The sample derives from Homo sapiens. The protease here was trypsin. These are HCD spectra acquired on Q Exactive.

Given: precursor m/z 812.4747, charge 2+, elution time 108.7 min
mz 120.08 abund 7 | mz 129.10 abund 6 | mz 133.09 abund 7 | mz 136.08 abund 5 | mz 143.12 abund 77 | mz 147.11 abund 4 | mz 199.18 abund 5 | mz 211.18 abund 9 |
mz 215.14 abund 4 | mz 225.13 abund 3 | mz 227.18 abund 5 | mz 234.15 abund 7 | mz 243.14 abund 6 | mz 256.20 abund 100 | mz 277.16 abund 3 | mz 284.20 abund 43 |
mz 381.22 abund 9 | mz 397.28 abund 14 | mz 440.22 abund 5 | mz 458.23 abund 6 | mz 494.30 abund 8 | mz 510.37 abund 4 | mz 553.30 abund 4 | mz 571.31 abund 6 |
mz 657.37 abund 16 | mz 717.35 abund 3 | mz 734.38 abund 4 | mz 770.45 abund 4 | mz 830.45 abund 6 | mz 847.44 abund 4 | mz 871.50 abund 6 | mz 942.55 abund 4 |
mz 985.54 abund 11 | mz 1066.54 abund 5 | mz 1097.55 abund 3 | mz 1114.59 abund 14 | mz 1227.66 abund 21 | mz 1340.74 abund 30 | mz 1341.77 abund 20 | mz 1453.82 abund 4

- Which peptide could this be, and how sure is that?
    [+57.0215]-LIILENTIYLFSK, probability 0.85
  none of these, probability 0.15

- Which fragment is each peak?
  - 256.20: a2
- 143.12: a1
- 284.20: b2
- 1340.74: y11
- 1227.66: y10
- 657.37: y5
- 397.28: b3
- 1114.59: y9
- 985.54: y8
- 381.22: y3
- 494.30: y4
- 234.15: y2
- 120.08: imm. F
- 458.23: internal LENT
- 871.50: y7
- 129.10: y1-H2O
- 243.14: internal LE
- 227.18: internal II
- 136.08: imm. Y
- 199.18: internal II-CO
- 147.11: y1
- 510.37: b4
- 1453.82: y12
- 770.45: y6
- 215.14: internal TI
- 1097.55: y9-NH3
- 225.13: internal LE-H2O
- 277.16: internal IY

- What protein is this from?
  Methylcrotonoyl-CoA carboxylase subunit alpha, mitochondrial (MCCC1, Q96RQ3), residues 611 to 623.

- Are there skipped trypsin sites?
  No.